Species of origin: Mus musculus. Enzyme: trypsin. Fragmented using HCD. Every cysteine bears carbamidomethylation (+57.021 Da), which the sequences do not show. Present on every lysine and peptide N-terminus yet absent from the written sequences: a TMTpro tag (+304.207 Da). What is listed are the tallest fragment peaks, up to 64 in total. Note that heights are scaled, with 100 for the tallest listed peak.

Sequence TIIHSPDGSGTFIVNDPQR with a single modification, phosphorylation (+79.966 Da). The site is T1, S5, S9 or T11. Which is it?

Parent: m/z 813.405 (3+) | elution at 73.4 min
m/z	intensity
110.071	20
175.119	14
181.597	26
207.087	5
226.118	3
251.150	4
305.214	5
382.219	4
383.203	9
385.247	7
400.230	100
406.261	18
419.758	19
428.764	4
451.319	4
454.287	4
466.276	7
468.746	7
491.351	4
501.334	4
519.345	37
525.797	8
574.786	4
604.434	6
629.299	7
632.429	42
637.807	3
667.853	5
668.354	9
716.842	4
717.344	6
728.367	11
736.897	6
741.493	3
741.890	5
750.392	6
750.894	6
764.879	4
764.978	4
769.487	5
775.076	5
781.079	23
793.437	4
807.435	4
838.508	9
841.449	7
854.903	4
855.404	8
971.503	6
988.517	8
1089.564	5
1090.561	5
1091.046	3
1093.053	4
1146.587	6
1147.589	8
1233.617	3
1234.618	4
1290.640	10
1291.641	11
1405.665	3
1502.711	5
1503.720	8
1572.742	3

The modification sits at S5, so the peptide is TIIHS(ph)PDGSGTFIVNDPQR. Ion evidence (b1 at 406.261, b2 at 519.345 and b3 at 632.429) fits S5, not T1. The site that agrees with b5^2 at 468.746, y12 at 1290.640 and y14 at 1502.711 is S5 and not S9. The site that agrees with b5^2 at 468.746, y10 at 1146.587 and y12 at 1290.640 is S5 and not T11.

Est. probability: 99%
Fragment assignments:
y3: 400.230
b3: 632.429
b2: 519.345
imm(H): 110.071
b5-H3PO4^2: 419.758
b1: 406.261
y1: 175.119
y6: 728.367
y12 iso1: 1291.641
y12: 1290.640
y3-NH3: 383.203
b5-H3PO4: 838.508
b7-H3PO4^2: 525.797
y8: 988.517
y10 iso1: 1147.589
y5: 629.299
b5^2: 468.746
y7: 841.449
b4^2: 385.247
a3: 604.434
b12-H3PO4^2 iso1: 750.894
y10: 1146.587
b11-H2O^2 iso1: 717.344
b12-H3PO4^2: 750.392
y9 iso1: 1090.561
b4: 769.487
y9: 1089.564
cleaved tag: 305.214
y14: 1502.711
b11-H2O^2: 716.842
y3-H2O: 382.219
a2: 491.351
y16-H3PO4^2: 854.903
y11 iso1: 1234.618
b2-H2O: 501.334
int(IH): 251.150
b7^2: 574.786
y11: 1233.617
int(PQ): 226.118
a4: 741.493
b9-H2O^2: 637.807
y13: 1405.665